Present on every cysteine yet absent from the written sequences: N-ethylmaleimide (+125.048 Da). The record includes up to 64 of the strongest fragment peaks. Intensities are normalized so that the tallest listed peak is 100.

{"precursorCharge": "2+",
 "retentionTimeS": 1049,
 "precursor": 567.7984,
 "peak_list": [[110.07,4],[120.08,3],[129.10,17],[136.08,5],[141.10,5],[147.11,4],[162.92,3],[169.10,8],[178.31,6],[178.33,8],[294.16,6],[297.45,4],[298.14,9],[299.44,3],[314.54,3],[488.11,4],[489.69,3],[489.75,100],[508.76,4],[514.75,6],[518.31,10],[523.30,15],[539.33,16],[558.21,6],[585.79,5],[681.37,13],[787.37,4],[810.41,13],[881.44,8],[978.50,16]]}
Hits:
1. GVPAEYGGTRK (99%)
Calculated mass: 1133.5829 Da
Precursor mass error: -0.6 ppm
Backbone bonds with an ion: 6 of 10
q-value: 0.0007
Annotation: y1 (147.11) | y5 (518.31) | y6 (681.37) | y7 (810.41) | y8 (881.44) | y9 (978.50) | y9(2+) (489.75) | a2 (129.10) | PA-CO internal (141.10) | PA internal (169.10) | PAE internal (298.14) | Y immonium (136.08)

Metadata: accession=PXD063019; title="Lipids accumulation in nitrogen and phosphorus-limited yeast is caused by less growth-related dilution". Species in the dataset: Yarrowia lipolytica and Rhodotorula toruloides. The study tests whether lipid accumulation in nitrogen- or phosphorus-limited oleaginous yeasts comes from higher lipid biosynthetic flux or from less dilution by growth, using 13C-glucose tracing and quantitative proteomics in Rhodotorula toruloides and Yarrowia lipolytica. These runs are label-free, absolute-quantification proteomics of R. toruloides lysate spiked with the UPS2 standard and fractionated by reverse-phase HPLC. Conditions of this sample: strain: IFO0880; material: cells; method: label-free data-dependent acquisition, Orbitrap Fusion Lumos. Proteins were proteolysed with trypsin. Fragment ions were generated by HCD.